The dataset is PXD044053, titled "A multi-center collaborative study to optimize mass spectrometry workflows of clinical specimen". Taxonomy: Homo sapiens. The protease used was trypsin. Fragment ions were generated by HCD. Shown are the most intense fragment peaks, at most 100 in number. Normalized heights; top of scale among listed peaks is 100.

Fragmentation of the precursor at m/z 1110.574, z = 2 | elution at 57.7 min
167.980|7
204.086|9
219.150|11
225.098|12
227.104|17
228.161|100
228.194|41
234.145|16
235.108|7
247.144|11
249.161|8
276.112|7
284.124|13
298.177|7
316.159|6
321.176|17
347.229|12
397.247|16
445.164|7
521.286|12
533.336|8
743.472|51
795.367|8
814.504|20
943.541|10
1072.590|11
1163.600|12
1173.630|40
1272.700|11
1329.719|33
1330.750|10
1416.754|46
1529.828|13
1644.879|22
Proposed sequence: VFSNGADLSGVTEEAPLK(+58.01)LSK - favoured, 75%
Measured neutral mass: 2219.133 Da
Annotation: 234.145 is y2; 347.229 is y3; 533.336 is y4; 743.472 is y6; 814.504 is y7; 943.541 is y8; 1072.590 is y9; 1173.630 is y10; 1272.700 is y11; 1329.719 is y12; 1416.754 is y13; 1529.828 is y14; 1644.879 is y15; 247.144 is b2; 219.150 is a2; 235.108 is FS internal; 397.247 is PLK(+58.01) internal